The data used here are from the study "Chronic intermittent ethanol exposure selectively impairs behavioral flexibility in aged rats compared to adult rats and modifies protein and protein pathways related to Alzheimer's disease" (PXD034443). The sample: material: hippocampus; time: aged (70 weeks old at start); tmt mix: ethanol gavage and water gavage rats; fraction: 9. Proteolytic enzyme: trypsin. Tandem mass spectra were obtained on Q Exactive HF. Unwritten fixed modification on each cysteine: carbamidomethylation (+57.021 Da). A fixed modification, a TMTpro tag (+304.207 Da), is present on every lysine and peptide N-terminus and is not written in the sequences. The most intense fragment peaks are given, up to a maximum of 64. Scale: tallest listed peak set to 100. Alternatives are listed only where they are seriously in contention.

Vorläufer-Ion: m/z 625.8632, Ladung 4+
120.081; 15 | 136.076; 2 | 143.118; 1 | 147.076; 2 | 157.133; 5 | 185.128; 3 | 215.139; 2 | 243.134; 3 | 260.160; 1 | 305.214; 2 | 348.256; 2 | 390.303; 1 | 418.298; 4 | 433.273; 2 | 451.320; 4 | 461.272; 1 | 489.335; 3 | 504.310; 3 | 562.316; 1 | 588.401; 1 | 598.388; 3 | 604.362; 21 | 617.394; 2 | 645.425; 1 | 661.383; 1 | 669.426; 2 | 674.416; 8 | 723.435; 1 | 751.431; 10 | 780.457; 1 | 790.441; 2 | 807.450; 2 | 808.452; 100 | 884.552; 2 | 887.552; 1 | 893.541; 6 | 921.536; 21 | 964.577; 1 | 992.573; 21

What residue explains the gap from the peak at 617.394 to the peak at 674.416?
Here the gap is 57.022, a match for glycine (G) with its residue mass of 57.021.

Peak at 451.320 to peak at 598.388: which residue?
The step is 147.068; phenylalanine (F) has residue mass 147.068 and matches it.

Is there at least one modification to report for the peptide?
No reportable modification.

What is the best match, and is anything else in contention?
QALGPLVTELYDVQAFK
Estimated probability: 0.99

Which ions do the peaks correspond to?
imm(F) 120.081, imm(Y) 136.076, intact tag 305.214, b1 433.273, y1 451.320, b2 504.310, y2 598.388, b3 617.394, y3 669.426, b4 674.416, y4-NH3 780.457, b6 884.552